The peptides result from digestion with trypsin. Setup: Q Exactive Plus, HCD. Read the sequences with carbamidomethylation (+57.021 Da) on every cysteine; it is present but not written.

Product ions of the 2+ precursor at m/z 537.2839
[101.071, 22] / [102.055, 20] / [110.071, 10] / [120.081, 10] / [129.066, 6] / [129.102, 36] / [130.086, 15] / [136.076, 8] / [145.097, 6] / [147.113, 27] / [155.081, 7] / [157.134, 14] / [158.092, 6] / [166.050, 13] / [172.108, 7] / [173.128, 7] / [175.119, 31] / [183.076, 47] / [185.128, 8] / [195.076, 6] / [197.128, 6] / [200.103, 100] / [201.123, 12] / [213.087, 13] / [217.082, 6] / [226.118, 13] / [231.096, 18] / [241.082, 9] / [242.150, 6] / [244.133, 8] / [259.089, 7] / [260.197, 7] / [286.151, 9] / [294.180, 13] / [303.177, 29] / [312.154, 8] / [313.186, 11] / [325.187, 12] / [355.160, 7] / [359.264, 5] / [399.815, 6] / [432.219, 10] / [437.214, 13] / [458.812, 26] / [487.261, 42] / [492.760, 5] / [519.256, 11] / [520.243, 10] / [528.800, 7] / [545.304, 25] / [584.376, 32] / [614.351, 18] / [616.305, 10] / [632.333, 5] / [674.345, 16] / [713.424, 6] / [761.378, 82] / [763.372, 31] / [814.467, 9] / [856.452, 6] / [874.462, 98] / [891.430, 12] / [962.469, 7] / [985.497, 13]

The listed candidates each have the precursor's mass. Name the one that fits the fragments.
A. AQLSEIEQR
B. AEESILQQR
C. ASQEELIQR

A, AQLSEIEQR.

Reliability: 99%
Peak identities:
175.119 y(1)
303.177 y(2)
432.219 y(3)
545.304 y(4)
674.345 y(5)
761.378 y(6)
874.462 y(7)
200.103 b(2)
313.186 b(3)
158.092 y(1)-NH3
286.151 y(2)-NH3
856.452 y(7)-H2O
985.497 y(8)-NH3
492.760 y(8)-H2O++
183.076 b(2)-NH3
172.108 a(2)
173.128 LS-CO internal
201.123 LS internal
217.082 SE internal
242.150 QL internal
101.071 imm. Q
102.055 imm. E